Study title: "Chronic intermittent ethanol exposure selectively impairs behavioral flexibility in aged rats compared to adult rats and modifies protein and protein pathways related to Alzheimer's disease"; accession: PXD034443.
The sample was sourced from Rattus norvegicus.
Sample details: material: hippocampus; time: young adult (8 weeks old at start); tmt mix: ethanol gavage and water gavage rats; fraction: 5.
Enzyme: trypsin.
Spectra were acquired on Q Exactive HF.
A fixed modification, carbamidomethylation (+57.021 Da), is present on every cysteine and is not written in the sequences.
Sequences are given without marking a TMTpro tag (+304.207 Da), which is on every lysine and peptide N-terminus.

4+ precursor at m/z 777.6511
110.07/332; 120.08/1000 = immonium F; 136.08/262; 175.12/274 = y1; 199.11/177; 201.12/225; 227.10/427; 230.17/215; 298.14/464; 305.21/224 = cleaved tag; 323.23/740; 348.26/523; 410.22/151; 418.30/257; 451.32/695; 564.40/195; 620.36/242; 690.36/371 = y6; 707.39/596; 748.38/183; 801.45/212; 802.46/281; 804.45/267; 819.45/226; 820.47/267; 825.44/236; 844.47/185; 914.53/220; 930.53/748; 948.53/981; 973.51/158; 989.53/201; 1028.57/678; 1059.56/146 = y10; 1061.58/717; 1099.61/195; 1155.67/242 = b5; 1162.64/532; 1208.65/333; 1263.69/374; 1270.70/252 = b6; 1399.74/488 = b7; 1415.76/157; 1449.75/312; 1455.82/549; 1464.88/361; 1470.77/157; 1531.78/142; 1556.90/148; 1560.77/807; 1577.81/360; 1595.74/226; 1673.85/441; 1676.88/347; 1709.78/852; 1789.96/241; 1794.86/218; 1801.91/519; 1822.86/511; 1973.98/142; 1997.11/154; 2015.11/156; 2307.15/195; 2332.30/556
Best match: EGMTKDECLQFTANALALAMER
ID confidence: 90%
Modifications: only the fixed ones | Chemical formula: C120[13C]14H221N31[15N]4O42S3 | Theoretical neutral mass: 3106.5747 Da | Share of listed intensity explained: 13% | Measured neutral mass: 3106.575 Da | Stretches of unproven order: E1-K5, C8-T12, A13-L16, A17-E21